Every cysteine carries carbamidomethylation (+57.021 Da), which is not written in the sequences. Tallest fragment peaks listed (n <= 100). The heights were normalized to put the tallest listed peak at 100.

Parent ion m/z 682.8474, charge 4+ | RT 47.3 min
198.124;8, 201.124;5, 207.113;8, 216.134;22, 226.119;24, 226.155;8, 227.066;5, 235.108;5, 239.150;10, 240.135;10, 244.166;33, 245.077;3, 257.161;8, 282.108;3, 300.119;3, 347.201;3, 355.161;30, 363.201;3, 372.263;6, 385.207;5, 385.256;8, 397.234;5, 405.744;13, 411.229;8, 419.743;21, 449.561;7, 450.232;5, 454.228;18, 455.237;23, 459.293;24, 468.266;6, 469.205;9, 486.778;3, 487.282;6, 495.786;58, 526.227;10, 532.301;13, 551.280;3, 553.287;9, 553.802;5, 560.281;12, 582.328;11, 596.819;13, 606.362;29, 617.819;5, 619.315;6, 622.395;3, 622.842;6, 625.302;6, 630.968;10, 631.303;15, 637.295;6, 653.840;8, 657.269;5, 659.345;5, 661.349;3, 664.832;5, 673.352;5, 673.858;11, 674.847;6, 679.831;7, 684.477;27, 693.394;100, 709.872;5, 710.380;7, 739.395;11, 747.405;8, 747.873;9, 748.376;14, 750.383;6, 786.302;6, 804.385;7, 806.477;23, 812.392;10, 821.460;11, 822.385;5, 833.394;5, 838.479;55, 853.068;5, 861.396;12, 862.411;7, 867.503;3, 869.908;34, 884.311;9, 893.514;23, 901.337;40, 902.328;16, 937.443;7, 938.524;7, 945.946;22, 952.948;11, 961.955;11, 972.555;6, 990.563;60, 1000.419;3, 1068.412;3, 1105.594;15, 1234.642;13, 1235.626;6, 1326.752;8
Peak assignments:
mz,ion
244.166,y2 +PK
372.263,y3 +K
459.293,y4 +S
606.362,y5 +F
693.394,y6 +S
347.201,y6 2+
806.477,y7 +I
893.514,y8 +S
990.563,y9 +P
495.786,y9 2+
1105.594,y10 +D
1234.642,y11 +E
617.819,y11 2+
833.394,y15 2+
945.946,y17 2+ +PQ
630.968,y17 3+
257.161,b2 +KQ
385.256,b3 +K
838.479,b7
419.743,b7 2+
468.266,b8 2+ +P
532.301,b9 2+ +Q
596.819,b10 2+ +E
653.840,b11 2+ +N
455.237,b12 3+ +G
747.873,b13 2+ +M
812.392,b14 2+ +E
869.908,b15 2+ +D
961.955,b17 2+ +PS
226.155,y2-H2O
972.555,y9-H2O
486.778,y9-H2O 2+
937.443,y17-NH3 2+
239.150,b2-H2O
240.135,b2-NH3
821.460,b7-NH3
411.229,b7-NH3 2+
673.352,b12-H2O 2+
861.396,b15-NH3 2+
952.948,b17-H2O 2+
198.124,internal PQ-CO
201.124,internal SI
207.113,internal SF-CO
216.134,internal SK
226.119,internal PQ
227.066,internal ED-H2O
235.108,internal SF
245.077,internal ED
282.108,internal DPS-H2O
300.119,internal DPS
355.161,internal PQE
363.201,internal FSK
385.207,internal PSIS
450.232,internal SFSK
454.228,internal PQEV
469.205,internal PQEN
526.227,internal PQENG
551.280,internal PQEVP
657.269,internal PQENGM
631.303,y17 3+ isotope
748.376,b13 2+ isotope
Proposed peptide: KQKPQEVPQENGMEDPSISFSKPK
Confidence: very strong, 99%
Also possible: none close
Molecular formula: C118H190N32O40S
Theoretical neutral mass: 2727.3538 Da
Mass error: +2.5 ppm
Explained intensity: 75%
Protein's organism: Homo sapiens
Observed mass: 2727.360 Da
Residues the ladder does not order: K1-Q2, P4-V7, P23-K24

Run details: Source organism: Homo sapiens. Experimental condition: treatment: SP1 motif DNA; method: label-free; digestion: trypsin and LysC. Peptides were generated by digestion with trypsin. The technique used to fragment the peptides was HCD.